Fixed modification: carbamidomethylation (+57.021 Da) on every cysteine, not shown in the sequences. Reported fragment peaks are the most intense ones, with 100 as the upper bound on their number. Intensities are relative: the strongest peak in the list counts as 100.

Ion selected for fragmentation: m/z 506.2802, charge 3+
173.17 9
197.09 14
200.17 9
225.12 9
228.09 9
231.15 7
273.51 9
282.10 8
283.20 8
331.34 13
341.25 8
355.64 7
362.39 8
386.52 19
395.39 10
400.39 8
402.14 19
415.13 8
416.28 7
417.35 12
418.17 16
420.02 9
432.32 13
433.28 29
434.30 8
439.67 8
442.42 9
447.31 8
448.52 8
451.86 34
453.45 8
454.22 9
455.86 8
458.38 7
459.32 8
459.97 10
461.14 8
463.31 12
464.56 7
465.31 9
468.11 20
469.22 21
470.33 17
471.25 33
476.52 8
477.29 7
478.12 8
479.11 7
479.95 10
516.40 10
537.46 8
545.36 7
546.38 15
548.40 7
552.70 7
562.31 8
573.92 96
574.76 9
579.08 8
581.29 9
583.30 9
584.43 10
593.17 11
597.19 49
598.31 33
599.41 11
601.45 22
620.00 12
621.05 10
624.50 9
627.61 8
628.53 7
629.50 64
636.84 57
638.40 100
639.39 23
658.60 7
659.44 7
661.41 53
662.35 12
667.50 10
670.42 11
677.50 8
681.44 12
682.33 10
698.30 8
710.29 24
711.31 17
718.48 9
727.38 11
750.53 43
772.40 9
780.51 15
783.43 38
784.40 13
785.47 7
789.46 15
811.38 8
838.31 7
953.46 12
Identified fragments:
362.39	y3
433.28	y4
546.38	y5
661.41	y6
331.34	y6++
789.46	y7
395.39	y7++
451.86	y8++
516.40	y9++
573.92	y10++
638.40	y11++
225.12	b2-NH3
469.22	b4-NH3
597.19	b5-H2O
355.64	b6-H2O++
838.31	b7-H2O
434.30	y4 iso1
662.35	y6 iso1
Putative peptide: QLEDELQDLAAK(+8)K(+8)
Reliability: 0.99
Chemical formula: C52[13C]12H109N13[15N]4O24
Theoretical neutral mass: 1515.8115 Da
Precursor mass error: +4.8 ppm
Bonds covered: 9 of 12
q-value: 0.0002
Neutral mass: 1515.819 Da
Residues the ladder does not order: Q1-L2, A11-K13

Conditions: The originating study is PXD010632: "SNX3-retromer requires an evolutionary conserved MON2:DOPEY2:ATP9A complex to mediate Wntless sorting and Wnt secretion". Source organism: Homo sapiens. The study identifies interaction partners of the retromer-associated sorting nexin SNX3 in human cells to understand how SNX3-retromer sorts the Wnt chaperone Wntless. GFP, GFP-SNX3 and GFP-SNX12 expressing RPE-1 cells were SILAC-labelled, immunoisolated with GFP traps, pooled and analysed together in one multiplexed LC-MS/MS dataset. Recorded for this sample: strain: RPE-1; material: cell lysate; extract: GFP nanotrap immunoprecipitation; silac channels: GFP (light), GFP-SNX3 (medium), GFP-SNX12 (heavy). The digesting enzyme was trypsin. Recorded with CID fragmentation (instrument: LTQ Orbitrap Velos). Fragments were measured at unit resolution, so match them within 0.5 m/z.